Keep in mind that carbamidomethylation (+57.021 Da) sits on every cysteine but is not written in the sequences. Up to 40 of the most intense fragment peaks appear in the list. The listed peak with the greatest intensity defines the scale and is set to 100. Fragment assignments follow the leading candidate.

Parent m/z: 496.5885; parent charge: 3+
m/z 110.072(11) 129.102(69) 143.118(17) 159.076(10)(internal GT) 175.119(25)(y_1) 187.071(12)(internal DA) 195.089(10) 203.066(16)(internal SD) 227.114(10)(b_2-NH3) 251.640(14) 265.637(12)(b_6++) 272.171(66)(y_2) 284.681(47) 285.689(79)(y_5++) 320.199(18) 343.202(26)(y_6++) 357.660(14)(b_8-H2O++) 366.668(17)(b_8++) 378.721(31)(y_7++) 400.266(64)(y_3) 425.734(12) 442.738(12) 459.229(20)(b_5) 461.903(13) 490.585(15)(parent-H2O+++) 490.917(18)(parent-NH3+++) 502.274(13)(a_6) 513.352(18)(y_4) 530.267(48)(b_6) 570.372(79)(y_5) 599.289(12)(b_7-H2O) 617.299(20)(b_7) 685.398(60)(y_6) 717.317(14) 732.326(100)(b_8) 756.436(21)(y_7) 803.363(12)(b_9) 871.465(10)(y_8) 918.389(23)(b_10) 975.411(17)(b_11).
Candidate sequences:
1. SRGTGASDADGLKPR (confidence 99%)
Modified residues: none
Molecular formula: C59H102N22O23
Theoretical neutral mass: 1486.7488 Da
Precursor mass error: -3.5 ppm
Backbone bonds with an ion: 10 of 14
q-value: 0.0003
Protein: Crystallin beta-gamma domain containing 1 (Crybg1, A0A0G2JG52)
Order taken from the database: S1-G5

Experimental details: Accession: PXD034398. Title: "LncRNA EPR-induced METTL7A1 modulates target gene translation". The sample is from Mus musculus. The study examines how the lncRNA EPR induces Mettl7a1 in mouse mammary gland cells and what METTL7A1 does in the cytoplasm. Mass spectrometry identified proteins co-purifying with FLAG-tagged METTL7A1 in NMuMG cells compared with mock cells, pointing to translation initiation factors and RNA-binding proteins. Anti-FLAG immunoaffinity purification from lysates of NMuMG cells stably expressing FLAG-METTL7A1 or empty vector; proteins analysed by LC-MS/MS on a Q Exactive. Cleavage enzyme: trypsin. For these measurements the instrument was Q Exactive.